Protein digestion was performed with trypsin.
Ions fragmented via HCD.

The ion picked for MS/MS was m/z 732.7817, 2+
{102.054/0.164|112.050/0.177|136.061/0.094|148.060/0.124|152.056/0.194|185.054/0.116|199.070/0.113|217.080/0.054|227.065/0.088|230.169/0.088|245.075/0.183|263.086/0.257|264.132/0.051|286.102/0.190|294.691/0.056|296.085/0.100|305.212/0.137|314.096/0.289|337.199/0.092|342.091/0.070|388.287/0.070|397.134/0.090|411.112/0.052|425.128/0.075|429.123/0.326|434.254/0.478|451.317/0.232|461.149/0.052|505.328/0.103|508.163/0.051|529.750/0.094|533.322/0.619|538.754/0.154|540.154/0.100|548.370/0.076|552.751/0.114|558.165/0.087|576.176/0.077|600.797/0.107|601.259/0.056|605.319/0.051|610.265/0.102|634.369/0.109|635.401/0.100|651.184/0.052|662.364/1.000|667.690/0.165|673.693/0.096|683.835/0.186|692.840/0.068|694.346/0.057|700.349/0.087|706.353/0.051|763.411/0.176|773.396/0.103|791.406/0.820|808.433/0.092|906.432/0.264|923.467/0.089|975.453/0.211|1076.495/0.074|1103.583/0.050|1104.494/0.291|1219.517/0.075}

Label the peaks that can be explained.
m/z 148.060: y1
m/z 263.086: y2
m/z 434.254: b1
m/z 533.322: b2
m/z 662.364: b3
m/z 791.406: b4
m/z 906.432: b5
m/z 245.075: y2-H2O
m/z 461.149: y4-H3PO4
m/z 576.176: y5-H3PO4
m/z 773.396: b4-H2O
m/z 975.453: b6-H3PO4
m/z 1104.494: b7-H3PO4
m/z 1219.517: b8-H3PO4
m/z 505.328: a2
m/z 634.369: a3
m/z 763.411: a4
m/z 102.054: Imm-E
m/z 305.212: tag ion

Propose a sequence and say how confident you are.
[TMTpro]-EVEEDS[Phospho]EDE - very high, 99%

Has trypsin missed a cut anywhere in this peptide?
Missed cleavages: none.

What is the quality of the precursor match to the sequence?
The deviation from the calculated m/z of 732.7829 is -1.7 ppm.

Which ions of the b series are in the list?
b1, b2, b3, b4 and b5.